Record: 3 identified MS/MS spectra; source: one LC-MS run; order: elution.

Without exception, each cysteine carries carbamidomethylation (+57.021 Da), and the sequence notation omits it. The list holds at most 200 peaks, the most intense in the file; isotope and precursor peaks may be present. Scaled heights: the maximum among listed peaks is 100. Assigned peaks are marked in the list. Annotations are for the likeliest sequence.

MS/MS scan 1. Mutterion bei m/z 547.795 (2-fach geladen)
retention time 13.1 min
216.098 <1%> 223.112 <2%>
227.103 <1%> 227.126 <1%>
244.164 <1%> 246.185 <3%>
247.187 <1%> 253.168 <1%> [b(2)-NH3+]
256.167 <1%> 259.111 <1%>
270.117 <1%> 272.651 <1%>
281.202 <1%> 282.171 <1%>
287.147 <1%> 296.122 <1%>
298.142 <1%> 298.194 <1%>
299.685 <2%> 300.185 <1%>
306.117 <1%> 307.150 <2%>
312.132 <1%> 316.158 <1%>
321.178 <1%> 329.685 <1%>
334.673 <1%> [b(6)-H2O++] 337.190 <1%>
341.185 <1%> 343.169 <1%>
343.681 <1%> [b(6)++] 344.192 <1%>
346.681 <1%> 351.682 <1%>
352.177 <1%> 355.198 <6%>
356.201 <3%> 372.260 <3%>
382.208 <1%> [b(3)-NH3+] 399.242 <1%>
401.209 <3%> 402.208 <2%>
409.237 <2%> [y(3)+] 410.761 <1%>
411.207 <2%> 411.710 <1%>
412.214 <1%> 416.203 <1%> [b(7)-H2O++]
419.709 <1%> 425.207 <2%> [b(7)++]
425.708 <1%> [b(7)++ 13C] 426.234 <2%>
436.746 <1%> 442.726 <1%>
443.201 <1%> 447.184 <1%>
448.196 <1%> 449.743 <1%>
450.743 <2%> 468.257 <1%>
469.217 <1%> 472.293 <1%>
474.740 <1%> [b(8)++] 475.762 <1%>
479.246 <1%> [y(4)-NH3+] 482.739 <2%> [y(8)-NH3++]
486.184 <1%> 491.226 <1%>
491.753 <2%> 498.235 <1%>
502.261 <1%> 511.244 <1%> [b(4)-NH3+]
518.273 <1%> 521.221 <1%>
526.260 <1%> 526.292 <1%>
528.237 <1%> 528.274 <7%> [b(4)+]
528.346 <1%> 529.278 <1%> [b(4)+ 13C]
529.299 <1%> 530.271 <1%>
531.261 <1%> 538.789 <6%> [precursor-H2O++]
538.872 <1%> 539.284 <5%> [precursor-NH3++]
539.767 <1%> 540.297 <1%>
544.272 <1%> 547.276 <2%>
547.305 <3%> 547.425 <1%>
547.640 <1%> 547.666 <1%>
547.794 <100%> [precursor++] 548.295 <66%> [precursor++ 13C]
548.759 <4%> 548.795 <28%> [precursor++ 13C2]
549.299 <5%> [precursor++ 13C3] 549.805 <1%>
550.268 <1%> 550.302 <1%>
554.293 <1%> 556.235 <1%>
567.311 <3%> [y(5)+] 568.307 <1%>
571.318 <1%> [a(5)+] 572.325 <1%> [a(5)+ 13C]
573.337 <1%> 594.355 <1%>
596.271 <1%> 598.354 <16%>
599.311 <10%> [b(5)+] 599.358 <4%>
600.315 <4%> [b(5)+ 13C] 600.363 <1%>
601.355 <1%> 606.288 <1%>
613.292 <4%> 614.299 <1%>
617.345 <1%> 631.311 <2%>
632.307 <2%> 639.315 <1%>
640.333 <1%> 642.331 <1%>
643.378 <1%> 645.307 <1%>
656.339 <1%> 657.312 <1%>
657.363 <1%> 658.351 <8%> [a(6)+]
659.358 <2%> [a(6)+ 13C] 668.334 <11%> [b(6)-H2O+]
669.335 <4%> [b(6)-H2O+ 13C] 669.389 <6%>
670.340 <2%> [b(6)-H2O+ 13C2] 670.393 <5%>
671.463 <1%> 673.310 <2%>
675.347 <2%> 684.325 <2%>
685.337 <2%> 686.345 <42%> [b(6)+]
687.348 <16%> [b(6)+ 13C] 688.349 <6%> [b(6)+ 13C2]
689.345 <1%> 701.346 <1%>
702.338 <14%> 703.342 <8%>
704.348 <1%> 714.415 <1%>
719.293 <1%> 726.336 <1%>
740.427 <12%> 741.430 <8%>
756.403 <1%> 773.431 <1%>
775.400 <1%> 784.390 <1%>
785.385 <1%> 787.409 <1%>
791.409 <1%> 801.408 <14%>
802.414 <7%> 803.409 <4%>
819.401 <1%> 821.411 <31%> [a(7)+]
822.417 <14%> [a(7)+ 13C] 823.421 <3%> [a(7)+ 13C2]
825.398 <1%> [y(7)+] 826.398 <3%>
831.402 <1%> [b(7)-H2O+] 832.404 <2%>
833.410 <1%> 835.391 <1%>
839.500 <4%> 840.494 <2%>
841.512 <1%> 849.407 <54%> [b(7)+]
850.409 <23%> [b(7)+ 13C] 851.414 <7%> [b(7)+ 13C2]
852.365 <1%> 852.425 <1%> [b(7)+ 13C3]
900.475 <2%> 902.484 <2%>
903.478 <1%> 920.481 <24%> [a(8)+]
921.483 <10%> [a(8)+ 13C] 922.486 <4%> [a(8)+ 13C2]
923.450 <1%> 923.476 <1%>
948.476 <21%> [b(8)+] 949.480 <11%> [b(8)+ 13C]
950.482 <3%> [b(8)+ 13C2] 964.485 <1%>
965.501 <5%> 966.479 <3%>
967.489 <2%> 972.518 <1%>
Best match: LREEASYVK
Posterior probability: 99%
Chemical formula: C48H79N13O16; Bond coverage: 6 of 8; Observed mass: 1093.575 Da; Stretches of unproven order: L1-R2

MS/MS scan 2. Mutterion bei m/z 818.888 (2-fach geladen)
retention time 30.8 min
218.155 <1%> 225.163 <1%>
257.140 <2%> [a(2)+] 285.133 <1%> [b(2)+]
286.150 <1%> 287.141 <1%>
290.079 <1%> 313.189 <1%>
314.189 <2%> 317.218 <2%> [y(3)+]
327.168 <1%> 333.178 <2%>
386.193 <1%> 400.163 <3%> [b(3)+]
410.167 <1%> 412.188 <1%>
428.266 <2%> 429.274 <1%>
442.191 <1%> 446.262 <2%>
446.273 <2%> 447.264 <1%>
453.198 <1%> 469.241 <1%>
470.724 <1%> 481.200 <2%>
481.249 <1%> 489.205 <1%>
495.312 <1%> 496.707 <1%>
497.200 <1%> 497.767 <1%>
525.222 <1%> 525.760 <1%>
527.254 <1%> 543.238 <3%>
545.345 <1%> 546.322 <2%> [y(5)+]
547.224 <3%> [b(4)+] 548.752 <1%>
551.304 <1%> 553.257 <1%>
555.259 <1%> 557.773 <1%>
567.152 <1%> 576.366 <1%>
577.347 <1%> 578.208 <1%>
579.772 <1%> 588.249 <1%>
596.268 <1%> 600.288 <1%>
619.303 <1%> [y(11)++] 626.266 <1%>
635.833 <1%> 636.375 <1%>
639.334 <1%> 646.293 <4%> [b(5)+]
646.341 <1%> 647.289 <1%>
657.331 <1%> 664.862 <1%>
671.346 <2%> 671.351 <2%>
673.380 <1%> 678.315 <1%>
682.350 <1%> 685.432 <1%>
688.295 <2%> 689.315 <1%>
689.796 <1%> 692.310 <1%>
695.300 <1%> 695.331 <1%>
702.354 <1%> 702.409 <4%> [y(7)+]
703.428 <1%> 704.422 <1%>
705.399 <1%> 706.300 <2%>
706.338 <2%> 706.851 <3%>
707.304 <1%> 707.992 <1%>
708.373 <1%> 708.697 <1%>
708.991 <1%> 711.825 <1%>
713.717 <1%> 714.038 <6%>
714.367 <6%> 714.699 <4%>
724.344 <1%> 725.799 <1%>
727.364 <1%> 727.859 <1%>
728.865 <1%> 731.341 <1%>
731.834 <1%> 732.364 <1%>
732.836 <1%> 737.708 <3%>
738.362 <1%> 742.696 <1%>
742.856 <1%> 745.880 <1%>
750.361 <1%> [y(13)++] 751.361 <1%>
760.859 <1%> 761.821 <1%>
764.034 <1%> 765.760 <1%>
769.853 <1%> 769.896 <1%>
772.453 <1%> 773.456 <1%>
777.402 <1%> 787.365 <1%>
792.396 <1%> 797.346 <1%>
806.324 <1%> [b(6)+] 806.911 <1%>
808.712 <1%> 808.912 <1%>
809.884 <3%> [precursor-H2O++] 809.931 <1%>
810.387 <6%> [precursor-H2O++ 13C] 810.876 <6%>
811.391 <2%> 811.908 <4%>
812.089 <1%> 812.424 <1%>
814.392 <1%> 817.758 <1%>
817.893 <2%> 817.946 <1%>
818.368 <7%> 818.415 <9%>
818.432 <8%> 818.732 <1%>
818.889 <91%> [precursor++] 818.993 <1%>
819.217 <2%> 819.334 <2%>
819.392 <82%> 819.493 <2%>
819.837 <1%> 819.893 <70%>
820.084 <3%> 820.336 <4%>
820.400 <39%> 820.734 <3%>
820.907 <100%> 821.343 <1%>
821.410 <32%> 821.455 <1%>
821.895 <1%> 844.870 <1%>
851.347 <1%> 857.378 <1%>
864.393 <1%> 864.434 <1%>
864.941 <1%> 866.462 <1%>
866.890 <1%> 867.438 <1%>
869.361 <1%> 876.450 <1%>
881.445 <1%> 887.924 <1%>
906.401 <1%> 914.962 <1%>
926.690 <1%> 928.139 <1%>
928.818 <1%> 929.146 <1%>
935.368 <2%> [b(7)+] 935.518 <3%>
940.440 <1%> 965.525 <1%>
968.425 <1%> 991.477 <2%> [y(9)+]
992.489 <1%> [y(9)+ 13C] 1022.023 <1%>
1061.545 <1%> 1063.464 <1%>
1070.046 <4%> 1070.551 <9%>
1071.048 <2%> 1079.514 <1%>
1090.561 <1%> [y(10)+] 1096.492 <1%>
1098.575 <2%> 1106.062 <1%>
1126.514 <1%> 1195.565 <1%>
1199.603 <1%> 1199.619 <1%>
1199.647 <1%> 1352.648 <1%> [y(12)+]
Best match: HFDFVCEGVTQGIK
Posterior probability: 90%
Chemical formula: C73H109N19O22S; Bond coverage: 9 of 13; Observed mass: 1635.761 Da; Stretches of unproven order: G8-V9, T10-Q11, G12-K14

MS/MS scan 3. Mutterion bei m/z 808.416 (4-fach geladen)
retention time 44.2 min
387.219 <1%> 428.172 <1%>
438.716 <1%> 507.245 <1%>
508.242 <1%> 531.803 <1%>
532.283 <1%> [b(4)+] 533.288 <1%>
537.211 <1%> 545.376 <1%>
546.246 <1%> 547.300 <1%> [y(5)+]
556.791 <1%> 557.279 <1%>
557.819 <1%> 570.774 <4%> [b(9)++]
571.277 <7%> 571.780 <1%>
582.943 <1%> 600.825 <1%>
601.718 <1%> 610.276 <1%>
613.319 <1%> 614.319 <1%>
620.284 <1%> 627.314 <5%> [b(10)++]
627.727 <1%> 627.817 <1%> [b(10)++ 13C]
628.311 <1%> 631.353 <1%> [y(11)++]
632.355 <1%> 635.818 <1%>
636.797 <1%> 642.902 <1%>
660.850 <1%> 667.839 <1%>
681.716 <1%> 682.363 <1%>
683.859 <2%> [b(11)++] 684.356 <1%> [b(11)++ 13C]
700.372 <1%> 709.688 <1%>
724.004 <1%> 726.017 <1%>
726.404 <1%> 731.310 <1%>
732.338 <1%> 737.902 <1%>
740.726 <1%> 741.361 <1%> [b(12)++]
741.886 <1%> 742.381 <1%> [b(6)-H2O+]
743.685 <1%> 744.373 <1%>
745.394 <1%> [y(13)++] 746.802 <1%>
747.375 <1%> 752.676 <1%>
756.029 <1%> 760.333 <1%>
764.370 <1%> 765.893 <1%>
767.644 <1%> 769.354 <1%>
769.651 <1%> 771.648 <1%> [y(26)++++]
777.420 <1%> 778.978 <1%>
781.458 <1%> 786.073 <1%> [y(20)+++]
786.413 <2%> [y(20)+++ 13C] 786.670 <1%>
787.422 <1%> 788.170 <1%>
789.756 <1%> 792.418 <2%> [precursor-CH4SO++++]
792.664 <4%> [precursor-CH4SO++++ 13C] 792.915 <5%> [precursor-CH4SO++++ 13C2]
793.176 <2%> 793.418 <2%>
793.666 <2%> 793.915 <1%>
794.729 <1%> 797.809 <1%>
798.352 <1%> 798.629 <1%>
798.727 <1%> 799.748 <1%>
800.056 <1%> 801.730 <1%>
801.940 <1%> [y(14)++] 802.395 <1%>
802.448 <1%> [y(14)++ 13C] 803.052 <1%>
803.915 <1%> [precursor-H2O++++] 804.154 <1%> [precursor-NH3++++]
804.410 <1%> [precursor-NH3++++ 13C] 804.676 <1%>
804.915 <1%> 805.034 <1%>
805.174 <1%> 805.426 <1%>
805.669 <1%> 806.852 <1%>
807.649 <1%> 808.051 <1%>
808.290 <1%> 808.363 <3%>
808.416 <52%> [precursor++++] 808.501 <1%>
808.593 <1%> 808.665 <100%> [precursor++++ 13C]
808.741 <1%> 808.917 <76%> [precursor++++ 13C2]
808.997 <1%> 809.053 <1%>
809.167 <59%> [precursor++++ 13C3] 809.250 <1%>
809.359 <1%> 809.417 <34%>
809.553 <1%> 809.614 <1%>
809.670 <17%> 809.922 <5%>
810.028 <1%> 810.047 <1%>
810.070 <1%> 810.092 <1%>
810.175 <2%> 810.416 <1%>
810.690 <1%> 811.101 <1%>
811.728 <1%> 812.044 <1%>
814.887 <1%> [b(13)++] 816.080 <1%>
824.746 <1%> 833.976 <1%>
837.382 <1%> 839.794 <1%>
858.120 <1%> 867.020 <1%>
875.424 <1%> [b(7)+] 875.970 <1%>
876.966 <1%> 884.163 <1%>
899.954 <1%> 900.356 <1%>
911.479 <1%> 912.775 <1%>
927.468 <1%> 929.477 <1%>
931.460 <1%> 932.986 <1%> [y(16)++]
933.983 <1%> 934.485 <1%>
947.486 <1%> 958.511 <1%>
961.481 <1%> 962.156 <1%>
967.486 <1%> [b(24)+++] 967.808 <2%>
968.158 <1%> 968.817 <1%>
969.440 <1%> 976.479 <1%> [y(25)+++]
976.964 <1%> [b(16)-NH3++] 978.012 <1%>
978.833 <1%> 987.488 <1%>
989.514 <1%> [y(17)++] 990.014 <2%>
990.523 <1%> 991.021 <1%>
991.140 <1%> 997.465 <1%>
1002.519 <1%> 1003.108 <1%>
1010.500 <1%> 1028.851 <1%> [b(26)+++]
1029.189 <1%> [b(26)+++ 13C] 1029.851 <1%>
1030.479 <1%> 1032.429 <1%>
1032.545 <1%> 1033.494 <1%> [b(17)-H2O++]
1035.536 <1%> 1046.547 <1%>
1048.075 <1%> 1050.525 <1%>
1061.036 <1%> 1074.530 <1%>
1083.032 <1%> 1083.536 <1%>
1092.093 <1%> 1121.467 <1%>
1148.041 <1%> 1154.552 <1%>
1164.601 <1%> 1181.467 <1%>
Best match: FRLDEVDHQILDM[Oxidation]LIDNTRVPFTDIAK
Posterior probability: 90%
Chemical formula: C143H228N38O45S; Bond coverage: 14 of 26; Observed mass: 3229.635 Da; Stretches of unproven order: L3-D4, E5-D7, H8-Q9, I15-D16, N17-F22, T23-D24, I25-A26

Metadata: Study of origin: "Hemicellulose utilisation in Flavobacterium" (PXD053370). Sample: Flavobacterium sp. F52. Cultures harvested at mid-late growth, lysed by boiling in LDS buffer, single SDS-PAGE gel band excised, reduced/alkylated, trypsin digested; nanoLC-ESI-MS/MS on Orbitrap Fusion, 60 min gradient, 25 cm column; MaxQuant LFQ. Recorded for this sample: strain: DSM2064 (UW101); material: whole cells; medium: minimal A medium with glucose. Digest: trypsin. Instrument: Orbitrap Fusion.